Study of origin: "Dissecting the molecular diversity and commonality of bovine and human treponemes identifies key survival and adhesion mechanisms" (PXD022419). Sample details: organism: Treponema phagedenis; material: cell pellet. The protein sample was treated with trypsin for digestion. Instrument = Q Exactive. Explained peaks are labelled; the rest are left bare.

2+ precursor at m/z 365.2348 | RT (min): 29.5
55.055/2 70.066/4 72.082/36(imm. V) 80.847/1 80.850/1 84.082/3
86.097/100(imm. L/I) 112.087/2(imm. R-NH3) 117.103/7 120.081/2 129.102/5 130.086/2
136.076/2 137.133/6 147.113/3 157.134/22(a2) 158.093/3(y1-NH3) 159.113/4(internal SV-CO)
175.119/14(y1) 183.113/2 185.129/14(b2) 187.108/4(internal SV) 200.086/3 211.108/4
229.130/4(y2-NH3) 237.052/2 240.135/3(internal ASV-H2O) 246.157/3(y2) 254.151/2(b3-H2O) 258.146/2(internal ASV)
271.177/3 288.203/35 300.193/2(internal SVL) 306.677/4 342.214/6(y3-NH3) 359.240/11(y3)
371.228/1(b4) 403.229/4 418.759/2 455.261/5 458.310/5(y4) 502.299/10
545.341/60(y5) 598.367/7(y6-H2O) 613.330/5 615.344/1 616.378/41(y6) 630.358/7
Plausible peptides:
- IASVLAR	secure
Modifications: none
Precursor error: +0.8 ppm
Explained intensity: 73%
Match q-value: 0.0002
Observed mass: 728.455 Da
Order not shown by the fragments: none